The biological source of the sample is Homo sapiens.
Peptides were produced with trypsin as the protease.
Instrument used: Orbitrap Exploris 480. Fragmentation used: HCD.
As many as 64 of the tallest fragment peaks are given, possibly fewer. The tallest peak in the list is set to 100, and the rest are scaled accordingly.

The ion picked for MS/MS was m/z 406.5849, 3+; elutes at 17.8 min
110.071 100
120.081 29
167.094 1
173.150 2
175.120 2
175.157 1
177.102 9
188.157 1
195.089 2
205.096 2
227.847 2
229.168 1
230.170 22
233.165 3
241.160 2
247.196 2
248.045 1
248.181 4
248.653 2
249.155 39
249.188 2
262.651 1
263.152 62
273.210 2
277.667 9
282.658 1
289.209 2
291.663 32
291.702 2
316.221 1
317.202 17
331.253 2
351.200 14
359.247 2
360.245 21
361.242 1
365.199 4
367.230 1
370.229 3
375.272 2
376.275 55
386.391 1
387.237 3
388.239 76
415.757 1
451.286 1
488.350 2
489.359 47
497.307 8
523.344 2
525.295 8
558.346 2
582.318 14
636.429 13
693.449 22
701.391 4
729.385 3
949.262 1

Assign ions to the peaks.
376.275 = y(1) +K(tmt); 489.359 = y(2) +L; 636.429 = y(3) +F; 693.449 = y(4) +G; 415.757 = y(5)²⁺ +H; 317.202 = b(1) +(tmt)-S; 388.239 = b(2) +A; 525.295 = b(3) +H; 263.152 = b(3)²⁺; 582.318 = b(4) +G; 291.663 = b(4)²⁺; 729.385 = b(5) +F; 365.199 = b(5)²⁺; 359.247 = y(1)-NH3; 370.229 = b(2)-H2O; 282.658 = b(4)-H2O²⁺; 289.209 = a(1); 360.245 = a(2); 497.307 = a(3); 701.391 = a(5); 167.094 = int HG-CO; 177.102 = int GF-CO; 195.089 = int HG; 205.096 = int GF; 110.071 = imm. H; 120.081 = imm. F; 230.170 = intact tag

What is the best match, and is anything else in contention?
(tmt)-SAHGFLK(tmt) (confidence 99%)

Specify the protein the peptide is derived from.
Serotransferrin (TF, P02787), residues 317 to 323.

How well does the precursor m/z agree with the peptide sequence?
We calculate m/z 406.5851, so the error is -0.4 ppm.

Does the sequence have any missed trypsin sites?
Count: 0.